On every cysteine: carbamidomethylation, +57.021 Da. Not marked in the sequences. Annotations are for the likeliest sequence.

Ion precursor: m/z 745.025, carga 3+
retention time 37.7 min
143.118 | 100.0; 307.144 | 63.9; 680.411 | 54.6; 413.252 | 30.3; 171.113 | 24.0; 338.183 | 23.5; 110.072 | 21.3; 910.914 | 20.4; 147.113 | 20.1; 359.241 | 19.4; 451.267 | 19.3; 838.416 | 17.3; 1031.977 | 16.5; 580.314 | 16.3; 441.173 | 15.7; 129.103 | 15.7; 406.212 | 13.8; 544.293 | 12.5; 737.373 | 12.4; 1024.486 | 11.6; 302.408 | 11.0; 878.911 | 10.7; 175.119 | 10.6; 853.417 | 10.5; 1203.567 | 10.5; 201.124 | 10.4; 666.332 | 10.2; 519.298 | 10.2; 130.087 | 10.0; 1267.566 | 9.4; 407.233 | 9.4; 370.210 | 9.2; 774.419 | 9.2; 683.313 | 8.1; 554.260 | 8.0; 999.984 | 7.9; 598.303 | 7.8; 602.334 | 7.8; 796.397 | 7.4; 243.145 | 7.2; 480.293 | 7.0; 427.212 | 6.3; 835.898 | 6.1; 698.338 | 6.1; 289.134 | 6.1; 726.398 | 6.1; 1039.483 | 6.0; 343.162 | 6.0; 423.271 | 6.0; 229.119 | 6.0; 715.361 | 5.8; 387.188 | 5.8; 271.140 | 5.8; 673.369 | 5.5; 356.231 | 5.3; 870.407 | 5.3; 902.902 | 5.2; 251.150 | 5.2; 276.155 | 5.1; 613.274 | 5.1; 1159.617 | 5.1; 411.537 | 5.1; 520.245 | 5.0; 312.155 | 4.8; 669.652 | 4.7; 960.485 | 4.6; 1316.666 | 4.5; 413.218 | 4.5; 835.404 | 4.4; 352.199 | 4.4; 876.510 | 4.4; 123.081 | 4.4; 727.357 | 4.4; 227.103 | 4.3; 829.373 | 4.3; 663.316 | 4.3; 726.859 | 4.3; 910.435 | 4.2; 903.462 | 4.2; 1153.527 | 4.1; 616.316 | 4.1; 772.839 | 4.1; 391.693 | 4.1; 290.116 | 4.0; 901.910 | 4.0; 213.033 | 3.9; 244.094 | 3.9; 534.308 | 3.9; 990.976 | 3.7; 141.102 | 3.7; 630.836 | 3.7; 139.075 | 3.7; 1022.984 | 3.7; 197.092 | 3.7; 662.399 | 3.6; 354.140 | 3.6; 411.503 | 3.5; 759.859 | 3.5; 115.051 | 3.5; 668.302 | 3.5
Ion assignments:
147.113 y1+ +K
307.144 y2+ +C
406.212 y3+ +V
519.298 y4+ +L
666.332 y5+ +M(+15.99)
737.373 y6+ +A
838.416 y7+ +T
1024.486 y9+ +GE
1153.527 y10+ +E
1267.566 y11+ +N
910.914 y16++
1031.977 y17++ +K(+114.04)
171.113 b2+ +AV
413.252 b3+ +K(+114.04)
853.417 b7+
427.212 b7++
129.103 y1-H2O+
130.087 y1-NH3+
289.134 y2-H2O+
290.116 y2-NH3+
602.334 y5-CH4SO+
673.369 y6-CH4SO+
774.419 y7-CH4SO+
903.462 y8-CH4SO+
960.485 y9-CH4SO+
1203.567 y11-CH4SO+
878.911 y16-CH4SO++
901.910 y16-H2O++
999.984 y17-CH4SO++
1022.984 y17-H2O++
835.404 b7-H2O+
143.118 a2+
244.094 int(NE)
251.150 int(HI)
354.140 int(SEH)
441.173 int(SSEH)
110.072 imm(H)
Best candidate: AVK(+114.04)SSEHINEGETAM(+15.99)LVCK - 0.99
Mods: a diglycine remnant of ubiquitin on K3 and oxidation on M15; Calculated mass: 2232.0515 Da; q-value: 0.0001; Protein's organism: Homo sapiens; Precursor neutral mass: 2232.053 Da

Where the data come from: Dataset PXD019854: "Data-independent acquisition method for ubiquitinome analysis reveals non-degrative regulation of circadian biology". Sample organism: Homo sapiens. Sample conditions: strain: U2OS; material: cells; treatment: MG132 (proteasome inhibitor); dose: 10 µM; time: 4 h; medium: DMEM with 10% fetal bovine serum; extract: diGly (K-ε-GG) antibody enrichment; fraction: pool P1. The proteins underwent trypsin digestion. Instrument: Q Exactive (fragmentation by HCD).